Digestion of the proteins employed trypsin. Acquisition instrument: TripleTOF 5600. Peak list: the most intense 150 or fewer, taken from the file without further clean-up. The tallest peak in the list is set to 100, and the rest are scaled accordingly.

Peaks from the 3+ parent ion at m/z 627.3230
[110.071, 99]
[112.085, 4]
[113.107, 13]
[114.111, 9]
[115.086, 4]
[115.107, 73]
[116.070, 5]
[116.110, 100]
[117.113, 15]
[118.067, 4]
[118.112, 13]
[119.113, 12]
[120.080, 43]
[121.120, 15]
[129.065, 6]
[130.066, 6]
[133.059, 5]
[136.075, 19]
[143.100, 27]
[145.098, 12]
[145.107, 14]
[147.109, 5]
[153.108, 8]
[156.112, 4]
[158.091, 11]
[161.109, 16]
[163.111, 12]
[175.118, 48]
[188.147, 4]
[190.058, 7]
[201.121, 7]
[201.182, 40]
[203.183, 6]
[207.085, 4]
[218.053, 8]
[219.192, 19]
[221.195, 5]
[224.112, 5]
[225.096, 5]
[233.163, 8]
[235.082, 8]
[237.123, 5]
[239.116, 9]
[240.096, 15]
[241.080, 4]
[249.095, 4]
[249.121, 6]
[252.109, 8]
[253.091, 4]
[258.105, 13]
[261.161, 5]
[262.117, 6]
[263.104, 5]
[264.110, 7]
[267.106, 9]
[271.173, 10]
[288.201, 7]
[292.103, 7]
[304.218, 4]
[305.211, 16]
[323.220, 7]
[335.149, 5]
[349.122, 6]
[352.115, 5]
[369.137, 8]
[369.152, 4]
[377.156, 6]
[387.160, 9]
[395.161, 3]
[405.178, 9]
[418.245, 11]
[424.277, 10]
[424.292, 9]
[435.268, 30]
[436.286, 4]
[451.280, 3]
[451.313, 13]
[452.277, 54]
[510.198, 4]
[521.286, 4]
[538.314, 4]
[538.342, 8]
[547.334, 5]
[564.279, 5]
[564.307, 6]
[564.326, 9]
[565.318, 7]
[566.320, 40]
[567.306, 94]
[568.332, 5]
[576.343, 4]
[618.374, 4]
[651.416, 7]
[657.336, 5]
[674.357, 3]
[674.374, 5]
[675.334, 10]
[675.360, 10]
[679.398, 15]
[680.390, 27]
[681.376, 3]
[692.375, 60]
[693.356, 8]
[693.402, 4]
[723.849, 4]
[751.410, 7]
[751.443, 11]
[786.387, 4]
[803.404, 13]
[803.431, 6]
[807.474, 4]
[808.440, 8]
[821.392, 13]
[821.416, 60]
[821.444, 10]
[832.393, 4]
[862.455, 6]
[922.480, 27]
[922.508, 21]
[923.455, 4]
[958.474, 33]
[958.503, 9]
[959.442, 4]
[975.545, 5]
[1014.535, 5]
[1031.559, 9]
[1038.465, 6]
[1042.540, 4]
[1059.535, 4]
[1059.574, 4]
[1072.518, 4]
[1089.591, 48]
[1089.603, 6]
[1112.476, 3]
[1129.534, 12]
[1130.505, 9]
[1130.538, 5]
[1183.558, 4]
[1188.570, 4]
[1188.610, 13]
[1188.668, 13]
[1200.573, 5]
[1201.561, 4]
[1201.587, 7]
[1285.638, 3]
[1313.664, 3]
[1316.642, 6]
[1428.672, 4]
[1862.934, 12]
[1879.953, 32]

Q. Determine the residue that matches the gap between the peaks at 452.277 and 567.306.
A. Gap: 115.029 | Match: asparagine (N) with deamidation | Residue mass: 115.027

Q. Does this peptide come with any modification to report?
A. Yes, the peptide bears an iTRAQ 8-plex tag on the N-terminus and deamidation on N2.

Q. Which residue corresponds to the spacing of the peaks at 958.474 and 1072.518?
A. The difference is 114.044, which corresponds to asparagine (N), residue mass 114.043.

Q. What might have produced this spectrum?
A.
- (itraq8)-FN(deam)LAGNHEQEFLR | very strong, 99%

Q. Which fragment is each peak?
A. 175.118: y1; 288.201: y2; 435.268: y3; 564.307: y4; 692.375: y5; 821.416: y6; 958.474: y7; 1072.518: y8; 1129.534: y9; 1200.573: y10; 1313.664: y11; 657.336: y11^2+; 1428.672: y12; 452.277: b1; 567.306: b2; 680.390: b3; 751.443: b4; 808.440: b5; 922.480: b6; 1059.535: b7; 1188.610: b8; 1316.642: b9; 158.091: y1-NH3; 271.173: y2-NH3; 418.245: y3-NH3; 674.374: y5-H2O; 675.334: y5-NH3; 803.404: y6-H2O; 1183.558: y10-NH3; 1042.540: b7-NH3; 424.292: a1; 1031.559: a7; 1879.953: prec; 129.065: internal AG; 224.112: internal NH-CO; 233.163: internal FL-CO; 240.096: internal EQ-H2O; 249.095: internal HE-H2O; 252.109: internal NH; 258.105: internal EQ; 261.161: internal FL; 267.106: internal HE; 405.178: internal QEF; 110.071: imm H; 112.085: imm R-NH3; 305.211: whole tag; 113.107: reporter; 114.111: reporter; 115.107: reporter; 116.110: reporter; 117.113: reporter; 118.112: reporter; 119.113: reporter; 121.120: reporter; 1130.538: y9 isotope